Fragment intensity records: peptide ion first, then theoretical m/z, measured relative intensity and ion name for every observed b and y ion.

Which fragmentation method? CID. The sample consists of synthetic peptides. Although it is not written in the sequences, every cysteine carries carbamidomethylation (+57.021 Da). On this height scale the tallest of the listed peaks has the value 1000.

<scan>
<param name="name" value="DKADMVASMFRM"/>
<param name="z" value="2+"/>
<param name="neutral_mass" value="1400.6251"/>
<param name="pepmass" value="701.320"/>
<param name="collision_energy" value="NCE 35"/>
<mz>244.1292 306.1594 315.1663 430.1932 453.2278 475.2095 544.2403 548.7437 561.2337 579.7589 584.2683 626.7943 643.8063 660.3021 671.3004 731.3392 742.3375 818.3713 841.4059 949.4117 972.4464 1087.4733 1096.4802 1158.5104</mz>
<h>61 41 82 184 143 20 41 41 204 41 265 408 510 428 469 184 1000 82 531 82 408 449 41 510</h>
<annotation>"b2" "y2" "b3" "b4" "y3" "b9++" "y9++" "b10++" "b5" "y10++" "y4" "b11++" "y11++" "b6" "y5" "b7" "y6" "b8" "y7" "b9" "y8" "y9" "b10" "y10"</annotation>
</scan>

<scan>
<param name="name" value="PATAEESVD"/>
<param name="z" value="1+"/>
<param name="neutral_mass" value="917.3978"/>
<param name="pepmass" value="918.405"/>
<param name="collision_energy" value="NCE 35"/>
<mz>270.1448 341.1819 449.1878 470.2245 578.2304 599.2672 649.2675 686.2991 750.3152 785.3676</mz>
<h>19 58 19 346 58 1000 38 596 154 769</h>
<annotation>"b3" "b4" "y4" "b5" "y5" "b6" "y6" "b7" "y7" "b8"</annotation>
</scan>

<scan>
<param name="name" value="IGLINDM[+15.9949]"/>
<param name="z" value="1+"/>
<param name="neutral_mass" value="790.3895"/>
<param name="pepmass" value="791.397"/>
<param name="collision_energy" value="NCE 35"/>
<mz>281.0802 284.1969 395.1231 397.2809 508.2072 511.3239 621.2913 626.3508 678.3127</mz>
<h>170 170 1000 150 500 260 330 910 120</h>
<annotation>"y2" "b3" "y3" "b4" "y4" "b5" "y5" "b6" "y6"</annotation>
</scan>

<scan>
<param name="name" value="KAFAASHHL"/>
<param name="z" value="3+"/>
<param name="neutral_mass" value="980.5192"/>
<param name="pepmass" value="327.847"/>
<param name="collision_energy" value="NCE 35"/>
<mz>132.1019 200.1394 203.6135 209.6261 245.1446 247.1295 269.1608 282.6481 288.6606 318.1666 347.2078 357.1901 391.7008 406.2197 418.2449 425.7196 427.2194 489.2820 493.2518 564.2889 576.3140 635.3260 713.3729</mz>
<h>178 22 56 33 33 344 144 222 622 278 44 56 222 178 544 355 1000 144 411 100 33 78 11</h>
<annotation>"y1" "b2" "y3++" "b4++" "b5++" "y4++" "y2" "y5++" "b6++" "y6++" "b3" "b7++" "y7++" "y3" "b4" "b8++" "y8++" "b5" "y4" "y5" "b6" "y6" "b7"</annotation>
</scan>

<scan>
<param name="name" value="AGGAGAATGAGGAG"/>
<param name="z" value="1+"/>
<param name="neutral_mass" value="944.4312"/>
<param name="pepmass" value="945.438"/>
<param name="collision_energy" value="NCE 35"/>
<mz>332.1565 389.1779 490.2256 557.2678 561.2627 632.2998 685.3264 689.3213 742.3478 799.3693 817.3799 870.4064</mz>
<h>122 81 108 27 162 41 270 108 135 243 108 1000</h>
<annotation>"y5" "y6" "y7" "b8" "y8" "y9" "b10" "y10" "b11" "b12" "y12" "b13"</annotation>
</scan>

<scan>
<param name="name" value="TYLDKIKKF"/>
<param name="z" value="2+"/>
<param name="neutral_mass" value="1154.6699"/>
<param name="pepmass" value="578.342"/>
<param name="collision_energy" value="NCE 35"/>
<mz>166.0863 265.1183 294.1812 332.2312 367.7078 378.2024 422.2762 431.7553 446.2867 493.2293 495.8028 527.8184 535.3602 621.3243 663.4552 734.4083 778.4822 862.5033 891.5662 990.5983</mz>
<h>40 150 130 30 120 40 70 90 130 90 1000 150 60 40 140 200 150 160 220 150</h>
<annotation>"y1" "b2" "y2" "y5++" "b6++" "b3" "y3" "b7++" "y7++" "b4" "b8++" "y8++" "y4" "b5" "y5" "b6" "y6" "b7" "y7" "b8"</annotation>
</scan>

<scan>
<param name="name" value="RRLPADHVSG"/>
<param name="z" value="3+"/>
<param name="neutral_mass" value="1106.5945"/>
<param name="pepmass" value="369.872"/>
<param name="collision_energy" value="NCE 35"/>
<mz>163.0713 262.1397 355.2088 423.7383 473.2725 709.4104</mz>
<h>180 40 200 1000 570 10</h>
<annotation>"y2" "y3" "b6++" "b7++" "b8++" "b6"</annotation>
</scan>

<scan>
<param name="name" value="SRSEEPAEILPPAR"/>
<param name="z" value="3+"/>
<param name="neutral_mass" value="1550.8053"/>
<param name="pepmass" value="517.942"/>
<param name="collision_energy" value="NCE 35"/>
<mz>220.6344 277.1765 333.7185 343.2088 379.1774 398.2398 440.2616 443.6987 460.2150 482.2847 500.2407 553.3456 556.7828 589.2576 605.3091 666.4297 757.3475 886.3901 999.4742 1112.5582</mz>
<h>60 40 20 30 20 20 890 90 20 20 620 140 1000 10 10 30 20 50 100 20</h>
<annotation>"y4++" "y5++" "y6++" "y3" "b7++" "y7++" "y4" "b8++" "b4" "y9++" "b9++" "y5" "b10++" "b5" "b11++" "y6" "b7" "b8" "b9" "b10"</annotation>
</scan>

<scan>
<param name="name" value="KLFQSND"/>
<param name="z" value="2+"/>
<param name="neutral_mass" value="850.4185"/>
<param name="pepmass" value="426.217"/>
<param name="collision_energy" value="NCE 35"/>
<mz>134.0448 242.1863 248.0877 259.1603 335.1198 359.6978 389.2547 463.1783 517.3133 604.3453 610.2467 718.3882 723.3308</mz>
<h>90 310 110 10 550 40 1000 250 810 160 290 390 20</h>
<annotation>"y1" "b2" "y2" "b4++" "y3" "b6++" "b3" "y4" "b4" "b5" "y5" "b6" "y6"</annotation>
</scan>

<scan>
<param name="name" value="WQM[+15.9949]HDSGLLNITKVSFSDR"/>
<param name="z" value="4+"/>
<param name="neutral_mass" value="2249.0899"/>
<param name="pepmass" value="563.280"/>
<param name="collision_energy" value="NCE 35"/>
<mz>175.1190 262.6268 300.1234 306.1428 315.1452 355.6770 357.6368 377.1779 389.5436 401.1529 419.7245 427.2383 429.6636 462.1806 464.9330 470.2484 483.9402 486.2056 514.2574 524.2463 526.7904 542.7477 547.2802 551.2932 576.2909 583.8118 596.9795 599.2395 611.2784 625.3137 640.3539 645.9913 654.3243 656.3112 688.6775 692.6667 696.8959 706.8350 710.3468 714.2664 725.4066 768.9227 770.8824 820.4167 826.4361 838.4418 858.3199 863.9327 894.9656 937.4669 939.4894 971.4040 1084.4880</mz>
<h>91 45 45 23 68 45 159 159 45 91 91 295 45 68 45 614 23 159 45 295 409 455 455 91 91 1000 68 227 614 91 682 932 45 91 364 23 159 182 432 45 386 455 91 68 182 114 45 23 45 45 114 159 45</h>
<annotation>"y1" "y4++" "b4++" "y5++" "b2" "y6++" "b5++" "y3" "y10+++" "b6++" "y7++" "y11+++" "b7++" "b3" "y12+++" "y8++" "y13+++" "b8++" "b13+++" "y4" "y9++" "b9++" "b14+++" "y15+++" "b15+++" "y10++" "y16+++" "b4" "y5" "b16+++" "y11++" "y17+++" "b17+++" "b11++" "y18+++" "b18+++" "y12++" "b12++" "y6" "b5" "y13++" "y14++" "b13++" "b14++" "y15++" "y7" "b7" "b15++" "y16++" "b16++" "y8" "b8" "b9"</annotation>
</scan>

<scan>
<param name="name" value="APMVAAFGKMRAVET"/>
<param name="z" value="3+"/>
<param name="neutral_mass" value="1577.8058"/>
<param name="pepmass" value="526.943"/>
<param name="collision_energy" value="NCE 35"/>
<mz>169.0972 300.1376 399.2061 470.2432 555.2922 590.8108 640.3450 665.8597 706.3552 730.3810 754.3916</mz>
<h>31 16 31 16 62 172 375 47 1000 187 141</h>
<annotation>"b2" "b3" "b4" "b5" "y10++" "y11++" "y12++" "b13++" "y6" "b14++" "y14++"</annotation>
</scan>

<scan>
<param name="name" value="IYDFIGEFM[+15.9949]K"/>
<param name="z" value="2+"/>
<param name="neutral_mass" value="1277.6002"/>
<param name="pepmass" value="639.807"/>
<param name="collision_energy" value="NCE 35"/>
<mz>277.1547 294.1482 392.1816 441.2166 501.7337 539.2500 570.2592 583.2654 627.2807 652.3341 709.3555 740.3647 838.3981 887.4332 985.4666 1002.4601 1132.5020 1165.5234</mz>
<h>240 30 340 150 20 270 200 60 1000 250 50 210 80 200 30 880 60 60</h>
<annotation>"b2" "y2" "b3" "y3" "y8++" "b4" "y4" "y9++" "y5" "b5" "b6" "y6" "b7" "y7" "b8" "y8" "b9" "y9"</annotation>
</scan>

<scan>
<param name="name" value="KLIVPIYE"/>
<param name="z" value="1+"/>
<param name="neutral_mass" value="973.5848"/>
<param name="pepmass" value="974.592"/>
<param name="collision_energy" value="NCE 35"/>
<mz>311.1237 355.2704 424.2078 454.3388 521.2606 551.3915 620.3290 664.4756 733.4131 827.5389 846.4971</mz>
<h>160 10 20 910 1000 40 250 350 20 730 50</h>
<annotation>"y2" "b3" "y3" "b4" "y4" "b5" "y5" "b6" "y6" "b7" "y7"</annotation>
</scan>

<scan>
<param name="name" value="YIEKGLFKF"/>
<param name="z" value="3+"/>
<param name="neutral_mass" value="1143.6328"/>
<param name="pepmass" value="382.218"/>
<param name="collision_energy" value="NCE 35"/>
<mz>166.0863 277.1547 294.1812 352.7025 370.2287 426.2367 434.7500 441.2496 490.2842 491.2920 611.3552 704.3978</mz>
<h>70 210 20 30 70 350 1000 120 20 770 60 10</h>
<annotation>"y1" "b2" "y2" "b6++" "y6++" "b7++" "y7++" "y3" "b8++" "y8++" "y5" "b6"</annotation>
</scan>